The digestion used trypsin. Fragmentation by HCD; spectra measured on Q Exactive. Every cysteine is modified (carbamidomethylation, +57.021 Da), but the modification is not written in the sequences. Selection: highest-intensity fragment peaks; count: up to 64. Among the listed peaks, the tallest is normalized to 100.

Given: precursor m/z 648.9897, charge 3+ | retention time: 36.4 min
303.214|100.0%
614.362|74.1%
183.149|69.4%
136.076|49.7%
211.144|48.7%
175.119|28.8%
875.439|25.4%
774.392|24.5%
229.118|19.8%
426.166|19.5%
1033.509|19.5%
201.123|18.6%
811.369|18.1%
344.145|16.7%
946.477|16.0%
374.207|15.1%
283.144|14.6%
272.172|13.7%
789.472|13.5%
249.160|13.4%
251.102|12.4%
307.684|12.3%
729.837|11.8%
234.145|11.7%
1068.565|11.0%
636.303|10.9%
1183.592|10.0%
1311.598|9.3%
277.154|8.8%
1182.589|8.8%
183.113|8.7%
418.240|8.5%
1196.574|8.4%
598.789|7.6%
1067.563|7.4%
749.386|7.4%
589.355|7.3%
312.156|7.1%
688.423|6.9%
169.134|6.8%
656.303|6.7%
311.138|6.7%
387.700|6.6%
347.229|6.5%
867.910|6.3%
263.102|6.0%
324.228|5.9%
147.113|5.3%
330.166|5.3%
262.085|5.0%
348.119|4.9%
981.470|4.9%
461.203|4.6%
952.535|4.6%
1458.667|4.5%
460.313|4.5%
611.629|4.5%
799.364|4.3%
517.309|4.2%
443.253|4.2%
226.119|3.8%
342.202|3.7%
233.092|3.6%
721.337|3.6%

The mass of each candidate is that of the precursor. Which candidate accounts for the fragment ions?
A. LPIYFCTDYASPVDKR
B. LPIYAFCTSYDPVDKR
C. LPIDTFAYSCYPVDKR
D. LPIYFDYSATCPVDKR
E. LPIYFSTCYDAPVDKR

Candidate D. The matched b and y ions number 14 for A, 12 for B, 10 for C, 22 for D and 14 for E.

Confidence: secure, 99%
Fragment matches:
m/z 136.076: imm(Y)
m/z 175.119: y1
m/z 183.149: a2
m/z 211.144: b2
m/z 233.092: int. YS-H2O
m/z 249.160: int. IY-CO
m/z 251.102: int. YS
m/z 262.085: int. TC
m/z 263.102: int. FD
m/z 277.154: int. IY
m/z 283.144: int. YF-CO
m/z 303.214: y2
m/z 307.684: y5^2
m/z 311.138: int. YF
m/z 312.156: int. PVD
m/z 324.228: b3
m/z 374.207: int. PIY
m/z 387.700: y6^2
m/z 418.240: y3
m/z 426.166: int. YFD
m/z 517.309: y4
m/z 598.789: y10^2
m/z 614.362: y5
m/z 636.303: int. PIYFD
m/z 656.303: y11^2
m/z 729.837: y12^2
m/z 749.386: b6
m/z 774.392: y6
m/z 799.364: int. PIYFDY
m/z 811.369: y13^2
m/z 867.910: y14^2
m/z 875.439: y7
m/z 946.477: y8
m/z 981.470: b8-H2O
m/z 1033.509: y9
m/z 1196.574: y10
m/z 1311.598: y11
m/z 1458.667: y12